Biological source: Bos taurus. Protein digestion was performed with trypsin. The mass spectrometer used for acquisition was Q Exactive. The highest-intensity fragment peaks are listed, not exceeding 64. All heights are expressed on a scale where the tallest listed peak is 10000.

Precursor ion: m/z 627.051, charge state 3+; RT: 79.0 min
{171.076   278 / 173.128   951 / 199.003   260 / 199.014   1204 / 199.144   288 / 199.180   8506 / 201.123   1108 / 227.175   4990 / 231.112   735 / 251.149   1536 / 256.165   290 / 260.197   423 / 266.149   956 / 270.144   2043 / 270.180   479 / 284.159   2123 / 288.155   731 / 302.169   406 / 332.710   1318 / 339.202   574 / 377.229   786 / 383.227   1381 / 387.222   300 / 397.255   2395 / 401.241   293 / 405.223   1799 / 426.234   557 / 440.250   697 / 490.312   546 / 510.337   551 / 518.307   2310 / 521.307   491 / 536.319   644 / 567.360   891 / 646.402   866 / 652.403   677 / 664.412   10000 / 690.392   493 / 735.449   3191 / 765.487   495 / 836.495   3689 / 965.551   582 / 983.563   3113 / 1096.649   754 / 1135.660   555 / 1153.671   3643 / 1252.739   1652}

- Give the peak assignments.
  260.197: y2 +LK
397.255: y3 +H
510.337: y4 +L
567.360: y5 +G
664.412: y6 +P
332.710: y6^2+
735.449: y7 +A
836.495: y8 +T
983.563: y9 +F
1096.649: y10 +L
1153.671: y11 +G
1252.739: y12 +V
227.175: b2 +LL
965.551: y9-H2O
1135.660: y11-H2O
765.487: b8-H2O
199.180: a2
173.128: int LS-CO
199.144: int VV
201.123: int LS
251.149: int LH
256.165: int VVG
270.144: int TAP
270.180: int VGL
284.159: int LST-H2O
288.155: int STV
302.169: int LST
339.202: int APGL
387.222: int STVV
401.241: int LSTV
405.223: int PGLH
518.307: int PGLHL

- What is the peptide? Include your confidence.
  LLLSTVVGLFTAPGLHLK
Estimated confidence: 0.99

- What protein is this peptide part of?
  Angiotensinogen (AGT, P01017), residues 193 to 210 (not unique: other genes encoding it, 1).

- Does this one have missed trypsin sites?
  It has none.